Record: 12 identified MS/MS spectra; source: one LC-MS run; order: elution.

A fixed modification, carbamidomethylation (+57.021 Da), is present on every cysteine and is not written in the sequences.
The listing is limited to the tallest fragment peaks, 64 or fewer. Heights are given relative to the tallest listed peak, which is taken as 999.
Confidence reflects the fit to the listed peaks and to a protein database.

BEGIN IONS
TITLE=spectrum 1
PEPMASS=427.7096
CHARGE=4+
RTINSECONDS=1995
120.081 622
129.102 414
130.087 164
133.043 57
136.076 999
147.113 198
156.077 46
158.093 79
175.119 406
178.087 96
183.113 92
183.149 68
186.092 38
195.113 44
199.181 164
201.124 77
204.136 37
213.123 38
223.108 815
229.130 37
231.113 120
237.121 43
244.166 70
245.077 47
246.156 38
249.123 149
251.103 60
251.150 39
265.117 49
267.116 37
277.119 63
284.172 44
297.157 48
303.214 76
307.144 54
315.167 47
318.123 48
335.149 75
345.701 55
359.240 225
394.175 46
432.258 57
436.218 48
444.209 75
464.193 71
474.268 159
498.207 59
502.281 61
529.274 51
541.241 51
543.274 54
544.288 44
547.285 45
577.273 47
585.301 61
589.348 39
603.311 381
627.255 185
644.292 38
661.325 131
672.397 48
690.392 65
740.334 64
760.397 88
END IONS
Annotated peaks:
120.081  immonium F
175.119  y1
661.325  y5
760.397  y6
158.093  y1-NH3
303.214  y2
444.209  b4
432.258  y3
543.274  b5
529.274  y4-H2O
297.157  b3-H2O
436.218  y7-H2O++
315.167  b3
547.285  y4
Proposed peptide: KGEEVEFEVNDEKR - very high
Mass error: -1.1 ppm; Share of listed intensity explained: 23%; Precursor neutral mass: 1706.809 Da; Order taken from the database: K1-E3, E6-E8

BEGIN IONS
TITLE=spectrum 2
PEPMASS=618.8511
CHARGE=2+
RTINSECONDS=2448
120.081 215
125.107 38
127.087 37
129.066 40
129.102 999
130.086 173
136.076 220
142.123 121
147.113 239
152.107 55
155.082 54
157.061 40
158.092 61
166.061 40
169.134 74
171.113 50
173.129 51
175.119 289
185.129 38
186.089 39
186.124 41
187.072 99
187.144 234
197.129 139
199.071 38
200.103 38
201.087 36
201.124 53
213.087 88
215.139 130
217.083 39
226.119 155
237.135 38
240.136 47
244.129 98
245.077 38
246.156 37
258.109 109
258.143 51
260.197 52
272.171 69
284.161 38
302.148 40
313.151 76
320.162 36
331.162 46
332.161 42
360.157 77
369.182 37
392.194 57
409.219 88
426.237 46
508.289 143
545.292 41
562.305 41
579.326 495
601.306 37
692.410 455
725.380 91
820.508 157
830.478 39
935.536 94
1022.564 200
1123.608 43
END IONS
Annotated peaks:
579.326  y5
692.410  y6
175.119  y1
187.144  a2
136.076  immonium Y
1022.564  y9
820.508  y7
508.289  y4
197.129  b2-H2O
215.139  b2
244.129  DK internal
935.536  y8
409.219  y3
313.151  SDK-H2O internal
158.092  y1-NH3
392.194  y3-NH3
171.113  AV internal
331.162  SDK internal
1123.608  y10
545.292  b5
562.305  y10++
284.161  b3-H2O
185.129  LA internal
246.156  y2
Proposed peptide: LTSDKLAVYAR - very high
Mass error: +0.2 ppm; Share of listed intensity explained: 47%; Precursor neutral mass: 1235.688 Da; Order taken from the database: none

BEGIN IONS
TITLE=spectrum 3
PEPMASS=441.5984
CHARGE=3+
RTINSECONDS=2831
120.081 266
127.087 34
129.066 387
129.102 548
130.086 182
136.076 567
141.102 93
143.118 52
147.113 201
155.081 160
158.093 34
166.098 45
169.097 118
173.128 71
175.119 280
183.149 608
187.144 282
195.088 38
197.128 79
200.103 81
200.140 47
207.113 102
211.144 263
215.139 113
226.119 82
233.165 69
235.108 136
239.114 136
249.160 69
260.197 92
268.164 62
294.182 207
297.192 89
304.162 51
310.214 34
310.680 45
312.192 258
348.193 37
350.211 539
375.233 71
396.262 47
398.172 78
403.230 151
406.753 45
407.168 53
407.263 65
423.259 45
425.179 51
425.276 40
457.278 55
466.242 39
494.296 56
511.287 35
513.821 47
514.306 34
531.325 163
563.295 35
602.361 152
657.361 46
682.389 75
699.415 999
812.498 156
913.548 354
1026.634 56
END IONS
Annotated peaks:
699.415  y6
350.211  y6++
129.066  b2
913.548  y8
175.119  y1
312.192  PIT internal
294.182  PIT-H2O internal
531.325  y4
812.498  y7
602.361  y5
403.230  y3
297.192  PAK internal
226.119  GAP internal
200.103  b3
682.389  y6-NH3
375.233  y10+++
1026.634  y9
457.278  y8++
304.162  y2
396.262  PAKV internal
513.821  y9++
406.753  y7++
425.276  PITL internal
511.287  b6
158.093  y1-NH3
Proposed peptide: AGAPITLPAKVER - very high
Mass error: +1.2 ppm; Share of listed intensity explained: 47%; Precursor neutral mass: 1321.773 Da; Order taken from the database: A1-G2
Further peaks fit a co-eluting peptide: HTADKLYAYLK (3+, m/z 441.58): y1 147.113, b2 239.114, y2 260.197, y3 423.259, b4 425.179, y4 494.296, y5 657.361

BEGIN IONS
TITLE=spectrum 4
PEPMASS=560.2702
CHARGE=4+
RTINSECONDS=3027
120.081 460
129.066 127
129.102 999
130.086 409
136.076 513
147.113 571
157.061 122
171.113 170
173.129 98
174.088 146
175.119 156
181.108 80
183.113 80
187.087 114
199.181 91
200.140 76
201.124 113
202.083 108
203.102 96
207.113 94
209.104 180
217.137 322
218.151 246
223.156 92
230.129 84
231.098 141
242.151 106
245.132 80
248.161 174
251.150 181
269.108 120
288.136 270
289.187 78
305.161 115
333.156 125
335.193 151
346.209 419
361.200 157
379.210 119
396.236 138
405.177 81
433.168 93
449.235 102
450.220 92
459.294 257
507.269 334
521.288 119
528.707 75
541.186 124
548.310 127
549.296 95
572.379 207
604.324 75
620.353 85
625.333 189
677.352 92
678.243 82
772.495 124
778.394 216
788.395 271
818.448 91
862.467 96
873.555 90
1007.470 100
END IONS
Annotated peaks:
129.102  y1-H2O
147.113  y1
120.081  immonium F
346.209  y4
130.086  y1-NH3
459.294  y5
218.151  y2
572.379  y6
174.088  a2
772.495  y8
201.124  y2-NH3
202.083  b2
242.151  LGA internal
289.187  y3
200.140  y2-H2O
Proposed peptide: NSFMHACGHDAHTSILLGAAK - high
Mass error: +2.1 ppm; Share of listed intensity explained: 39%; Precursor neutral mass: 2237.052 Da; Order taken from the database: N1-S2, F3-T13, S14-I15
Further peaks fit a co-eluting peptide: GGIKPGDYITEVNSTK (3+, m/z 560.29): y2 248.161, y3 335.193, y4 449.235, b7 625.333, y6 677.352, y7 778.394, b8 788.395

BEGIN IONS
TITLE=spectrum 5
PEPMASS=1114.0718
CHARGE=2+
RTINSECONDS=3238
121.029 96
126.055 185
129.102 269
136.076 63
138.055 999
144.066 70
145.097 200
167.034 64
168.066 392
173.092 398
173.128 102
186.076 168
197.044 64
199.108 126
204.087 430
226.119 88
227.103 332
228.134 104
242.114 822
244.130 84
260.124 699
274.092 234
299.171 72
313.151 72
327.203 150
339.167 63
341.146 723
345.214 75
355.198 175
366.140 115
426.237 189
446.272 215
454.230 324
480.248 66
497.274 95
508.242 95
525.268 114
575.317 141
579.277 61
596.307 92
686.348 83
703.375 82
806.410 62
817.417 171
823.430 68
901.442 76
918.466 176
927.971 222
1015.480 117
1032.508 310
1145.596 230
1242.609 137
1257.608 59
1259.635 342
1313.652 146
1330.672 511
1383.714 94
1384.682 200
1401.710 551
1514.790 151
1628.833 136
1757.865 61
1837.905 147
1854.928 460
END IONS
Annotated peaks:
242.114  b3-H2O
341.146  PEN internal
260.124  b3
1401.710  y13
1330.672  y12
1854.928  y17
173.092  b2
1259.635  y11
227.103  PE internal
454.230  LPEN internal
1032.508  y9
129.102  y1-H2O
1145.596  y10
927.971  y17++
446.272  y4
1384.682  y13-NH3
145.097  a2
918.466  y8
355.198  b4-H2O
817.417  y7
1514.790  y14
1837.905  y17-NH3
1313.652  y12-NH3
575.317  y5
1242.609  y11-NH3
1628.833  y15
199.108  PE-CO internal
1015.480  y9-NH3
525.268  PENLA internal
228.134  NL internal
596.307  PENLAA internal
686.348  y6-NH3
703.375  y6
901.442  y8-NH3
299.171  NLA internal
806.410  y15-NH3++
1757.865  y16
Proposed peptide: TASLPENLAANLNTNQEGNKK - very high
Mass error: +2.2 ppm; Share of listed intensity explained: 68%; Precursor neutral mass: 2226.129 Da; Order taken from the database: T1-A2, G18-K21

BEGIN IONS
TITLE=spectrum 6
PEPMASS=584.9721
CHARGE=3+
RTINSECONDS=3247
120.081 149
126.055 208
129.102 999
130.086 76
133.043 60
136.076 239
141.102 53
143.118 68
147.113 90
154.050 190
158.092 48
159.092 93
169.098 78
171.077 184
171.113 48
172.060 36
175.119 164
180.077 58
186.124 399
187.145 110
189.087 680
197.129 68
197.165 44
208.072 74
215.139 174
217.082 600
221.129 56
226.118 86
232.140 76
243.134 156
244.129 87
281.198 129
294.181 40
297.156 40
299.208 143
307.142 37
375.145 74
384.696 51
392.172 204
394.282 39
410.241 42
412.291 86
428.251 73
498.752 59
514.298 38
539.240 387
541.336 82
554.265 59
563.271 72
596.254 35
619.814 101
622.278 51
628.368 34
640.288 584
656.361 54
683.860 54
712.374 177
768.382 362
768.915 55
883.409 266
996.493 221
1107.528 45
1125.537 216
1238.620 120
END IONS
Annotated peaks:
189.087  a2
217.082  b2
640.288  y5
186.124  GK internal
539.240  y4
768.382  y6
883.409  y7
996.493  y8
1125.537  y9
392.172  y3
712.374  y12++
215.139  EI-CO internal
175.119  y1
243.134  EI internal
120.081  immonium F
299.208  IGK internal
1238.620  y10
619.814  y10++
244.129  DK internal
412.291  IGKL internal
232.140  y2
375.145  y3-NH3
428.251  EIGK internal
563.271  y9++
143.118  IG-CO internal
133.043  immonium C(cam)
498.752  y8++
554.265  y9-H2O++
768.915  y13++
683.860  y11++
622.278  y5-H2O
384.696  y6++
158.092  y1-NH3
171.113  IG internal
1107.528  y9-H2O
628.368  b6
Proposed peptide: SEIGKLELDKTFCGR - very high
Mass error: +3.9 ppm; Share of listed intensity explained: 65%; Precursor neutral mass: 1751.894 Da; Order taken from the database: S1-E2

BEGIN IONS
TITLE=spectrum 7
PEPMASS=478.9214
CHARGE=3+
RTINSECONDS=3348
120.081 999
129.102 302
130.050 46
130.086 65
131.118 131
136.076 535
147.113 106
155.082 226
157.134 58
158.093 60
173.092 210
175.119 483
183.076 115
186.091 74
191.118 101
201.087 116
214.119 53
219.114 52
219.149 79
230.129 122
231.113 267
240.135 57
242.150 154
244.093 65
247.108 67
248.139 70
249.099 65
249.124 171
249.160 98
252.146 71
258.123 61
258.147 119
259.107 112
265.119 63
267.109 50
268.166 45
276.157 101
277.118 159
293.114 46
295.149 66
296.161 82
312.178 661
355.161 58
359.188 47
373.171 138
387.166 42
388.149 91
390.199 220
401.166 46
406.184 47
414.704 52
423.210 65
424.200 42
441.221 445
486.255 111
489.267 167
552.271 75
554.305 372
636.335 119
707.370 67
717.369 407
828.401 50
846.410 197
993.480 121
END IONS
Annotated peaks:
120.081  immonium F
129.102  y1-H2O
390.199  y3
489.267  y4
373.171  y3-NH3
258.147  y2-H2O
636.335  y5
486.255  b4
147.113  y1
276.157  y2
707.370  y6
130.086  y1-NH3
Proposed peptide: IKEDLEAFVNEK - very high
Mass error: +1.5 ppm; Share of listed intensity explained: 26%; Precursor neutral mass: 1433.742 Da; Order taken from the database: I1-D4, L5-E6
Further peaks fit a co-eluting peptide: EALQFEYIEHR (3+, m/z 478.91): y1 175.119, b2 201.087, y2 312.178, y3 441.221, y4 554.305, y5 717.369, y6 846.410, y7 993.480

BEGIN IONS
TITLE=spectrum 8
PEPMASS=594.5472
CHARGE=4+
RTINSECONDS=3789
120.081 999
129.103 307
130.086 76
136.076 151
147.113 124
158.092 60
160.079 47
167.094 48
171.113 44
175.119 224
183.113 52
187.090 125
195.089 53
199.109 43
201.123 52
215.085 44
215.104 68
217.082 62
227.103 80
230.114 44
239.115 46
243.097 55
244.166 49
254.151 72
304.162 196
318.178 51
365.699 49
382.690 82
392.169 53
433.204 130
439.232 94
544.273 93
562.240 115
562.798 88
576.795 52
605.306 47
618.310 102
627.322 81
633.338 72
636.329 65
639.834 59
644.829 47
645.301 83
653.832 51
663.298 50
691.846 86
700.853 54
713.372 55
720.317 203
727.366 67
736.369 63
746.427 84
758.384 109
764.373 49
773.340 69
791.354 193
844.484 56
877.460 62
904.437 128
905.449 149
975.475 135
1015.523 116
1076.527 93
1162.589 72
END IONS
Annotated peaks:
120.081  immonium F
175.119  y1
720.317  y6
304.162  y2
791.354  y7
905.449  b7
975.475  y9
433.204  y3
904.437  y8
758.384  PDREFL internal
1076.527  y10
691.846  b12-H2O++
645.301  b5
1162.589  b10
773.340  y7-H2O
727.366  b13-H2O++
736.369  b13++
877.460  a7
158.092  y1-NH3
700.853  b12++
195.089  GH internal
201.123  IS internal
183.113  IS-H2O internal
663.298  y5
167.094  GH-CO internal
239.115  HT internal
230.114  AGT internal
Proposed peptide: FPDREFLISGHTALAGTEEER - very high
Mass error: +1.8 ppm; Share of listed intensity explained: 55%; Precursor neutral mass: 2374.160 Da; Order taken from the database: F1-E5, F6-L7, I8-G10, T17-E18

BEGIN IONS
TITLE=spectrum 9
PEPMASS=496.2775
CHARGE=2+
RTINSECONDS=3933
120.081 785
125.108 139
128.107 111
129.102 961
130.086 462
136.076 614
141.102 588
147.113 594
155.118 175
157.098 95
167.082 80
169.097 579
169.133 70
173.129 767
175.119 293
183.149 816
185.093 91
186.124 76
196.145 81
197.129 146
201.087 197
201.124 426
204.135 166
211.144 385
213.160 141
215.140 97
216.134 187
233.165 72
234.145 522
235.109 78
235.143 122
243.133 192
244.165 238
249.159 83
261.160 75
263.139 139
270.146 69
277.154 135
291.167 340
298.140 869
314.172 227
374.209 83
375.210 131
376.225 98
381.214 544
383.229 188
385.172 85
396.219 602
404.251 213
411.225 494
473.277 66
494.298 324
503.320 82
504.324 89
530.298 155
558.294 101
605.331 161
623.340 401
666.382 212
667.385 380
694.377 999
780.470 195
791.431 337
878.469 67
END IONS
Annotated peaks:
694.377  y6
129.102  y1-H2O
298.140  PAE internal
120.081  immonium F
173.129  a2
396.219  y7++
147.113  y1
381.214  y3
234.145  y2
411.225  PAEL internal
130.086  y1-NH3
201.124  b2
623.340  y5
791.431  y7
494.298  y4
314.172  AEL internal
216.134  y2-H2O
605.331  y5-H2O
558.294  PAELF internal
385.172  SPAE internal
878.469  y8
Proposed peptide: LSPAELFSK - very high
Mass error: +1.9 ppm; Share of listed intensity explained: 54%; Precursor neutral mass: 990.540 Da; Order taken from the database: none

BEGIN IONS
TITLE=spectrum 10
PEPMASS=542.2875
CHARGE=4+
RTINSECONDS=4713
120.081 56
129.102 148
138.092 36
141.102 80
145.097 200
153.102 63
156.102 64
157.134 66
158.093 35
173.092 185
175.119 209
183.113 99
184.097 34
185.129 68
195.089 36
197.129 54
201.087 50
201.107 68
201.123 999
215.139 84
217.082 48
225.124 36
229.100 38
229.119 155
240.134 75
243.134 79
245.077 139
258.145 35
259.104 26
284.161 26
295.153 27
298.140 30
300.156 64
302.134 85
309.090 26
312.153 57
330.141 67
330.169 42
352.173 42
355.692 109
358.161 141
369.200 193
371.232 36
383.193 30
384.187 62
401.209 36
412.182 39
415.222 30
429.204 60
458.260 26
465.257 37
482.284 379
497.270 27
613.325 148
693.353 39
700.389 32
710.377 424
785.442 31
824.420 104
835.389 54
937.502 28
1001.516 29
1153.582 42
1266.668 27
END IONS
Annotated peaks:
201.123  a2
710.377  y6
482.284  y4
175.119  y1
145.097  TA-CO internal
369.200  y3
173.092  TA internal
229.119  b2
613.325  y5
355.692  y6++
824.420  y7
302.134  TAE internal
215.139  LT internal
243.134  EI internal
240.134  EK-H2O internal
201.107  PM-CO internal
312.153  b3-H2O
197.129  LT-H2O internal
201.087  AE internal
217.082  SE internal
1153.582  y10
352.173  y3-NH3
330.169  b3
693.353  y6-NH3
229.100  PM internal
465.257  y4-NH3
371.232  IEK internal
195.089  GH internal
225.124  EI-H2O internal
158.093  y1-NH3
258.145  EK internal
383.193  b4-H2O
415.222  LTAE internal
937.502  y8
295.153  y2-NH3
1266.668  y11
458.260  EKLS internal
Proposed peptide: DLTAEIEKLSEINPMLGHR - very high
Mass error: +2.7 ppm; Share of listed intensity explained: 73%; Precursor neutral mass: 2165.121 Da; Order taken from the database: D1-L2, A4-K8, S10-E11, G17-H18

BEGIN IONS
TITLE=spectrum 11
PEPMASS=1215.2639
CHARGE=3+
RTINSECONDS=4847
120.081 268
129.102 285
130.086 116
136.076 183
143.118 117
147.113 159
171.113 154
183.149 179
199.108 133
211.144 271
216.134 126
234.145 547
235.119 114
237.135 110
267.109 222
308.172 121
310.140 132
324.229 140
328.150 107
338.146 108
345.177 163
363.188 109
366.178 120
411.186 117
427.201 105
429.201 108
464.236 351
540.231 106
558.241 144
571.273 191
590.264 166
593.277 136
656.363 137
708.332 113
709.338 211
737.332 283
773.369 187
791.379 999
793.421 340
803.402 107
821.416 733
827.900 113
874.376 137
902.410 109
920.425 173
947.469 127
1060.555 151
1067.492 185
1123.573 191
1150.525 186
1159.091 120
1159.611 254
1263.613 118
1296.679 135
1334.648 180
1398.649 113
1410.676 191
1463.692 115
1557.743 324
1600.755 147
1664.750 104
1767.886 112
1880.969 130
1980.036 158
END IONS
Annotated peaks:
791.379  y7
821.416  b8
234.145  y2
464.236  y4
793.421  a8
1557.743  b14
129.102  y1-H2O
737.332  PPTMYF internal
211.144  PL internal
120.081  immonium F
267.109  HE internal
571.273  b6
1123.573  b20++
1410.676  b13
773.369  y7-H2O
1150.525  y10-CH4SO
1067.492  y9
136.076  immonium Y
1334.648  y12-CH4SO
183.149  PL-CO internal
920.425  y8
590.264  PPTMY internal
345.177  y3-H2O
147.113  y1
1980.036  b18
171.113  b2
1600.755  y14-CH4SO
558.241  PTETE internal
324.229  PLI internal
593.277  y5
199.108  PT internal
310.140  EPT-H2O internal
1880.969  b17
216.134  y2-H2O
308.172  GIH internal
1159.091  b21++
366.178  VHE internal
1263.613  y11-CH4SO
143.118  a2
130.086  y1-NH3
1463.692  y13-CH4SO
235.119  HP internal
827.900  b15++
1398.649  y12
1767.886  b16
237.135  VH internal
363.188  y3
902.410  y8-H2O
338.146  HEA internal
429.201  PTET internal
328.150  EPT internal
803.402  b8-H2O
427.201  PPTM internal
1664.750  y14
Proposed peptide: GLIDDGIHPPTMYFPLIVHEALM(+15.99)FEPTETESK - very high
Mass error: +2.0 ppm; Share of listed intensity explained: 88%; Precursor neutral mass: 3642.770 Da; Order taken from the database: G1-L2, I3-G6, I7-H8, P9-Y13, H19-E20, L22-M23, P26-T27

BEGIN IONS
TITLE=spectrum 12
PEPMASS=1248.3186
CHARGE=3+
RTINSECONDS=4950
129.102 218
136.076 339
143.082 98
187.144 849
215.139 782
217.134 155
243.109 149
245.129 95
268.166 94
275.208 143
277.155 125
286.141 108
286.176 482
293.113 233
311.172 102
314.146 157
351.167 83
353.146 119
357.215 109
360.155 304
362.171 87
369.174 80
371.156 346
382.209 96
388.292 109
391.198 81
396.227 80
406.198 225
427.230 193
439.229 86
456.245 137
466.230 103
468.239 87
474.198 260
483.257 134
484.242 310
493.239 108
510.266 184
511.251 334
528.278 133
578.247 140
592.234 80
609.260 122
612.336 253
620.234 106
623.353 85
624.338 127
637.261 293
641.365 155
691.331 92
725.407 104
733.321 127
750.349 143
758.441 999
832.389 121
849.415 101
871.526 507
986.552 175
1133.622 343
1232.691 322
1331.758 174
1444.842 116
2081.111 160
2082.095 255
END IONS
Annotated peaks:
758.441  y7
187.144  a2
215.139  b2
871.526  y8
286.176  b3
371.156  PGSE internal
1133.622  y10
136.076  immonium Y
511.251  b6-NH3
1232.691  y11
484.242  PGSEI internal
360.155  PFD internal
637.261  PFDNY internal
474.198  PFDN internal
612.336  PGSEIK internal
293.113  YE internal
406.198  LYE internal
129.102  y1-H2O
510.266  b6-H2O
986.552  y9
1331.758  y12
2081.111  y18
314.146  AAGN internal
641.365  b7
217.134  PF-CO internal
243.109  AGN internal
275.208  y2
750.349  PFDNYL internal
528.278  b6
624.338  b7-NH3
277.155  LY internal
1444.842  y13
388.292  y3
357.215  b4
286.141  GDL internal
143.082  AA internal
245.129  PF internal
268.166  b3-H2O
362.171  VFD internal
623.353  b7-H2O
391.198  NYL internal
396.227  b5-H2O
Proposed peptide: TLAAGNITVGDLYEIMPFDNYLVVFDLPGSEIKK - high
Mass error: +3.3 ppm; Share of listed intensity explained: 80%; Precursor neutral mass: 3741.934 Da; Order taken from the database: T1-L2, G5-N6, T8-M16, P17-Y21, P28-E31

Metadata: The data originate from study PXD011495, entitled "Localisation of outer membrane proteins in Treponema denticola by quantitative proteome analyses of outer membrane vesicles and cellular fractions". Origin (species): Treponema denticola ATCC 35405. SDS-PAGE for 6 min, in-gel trypsin digestion, Orbitrap (Q Exactive) LC-MS/MS, label-free quantification with MaxQuant. Digestion: trypsin. Precursors were fragmented using HCD; instrument: Q Exactive.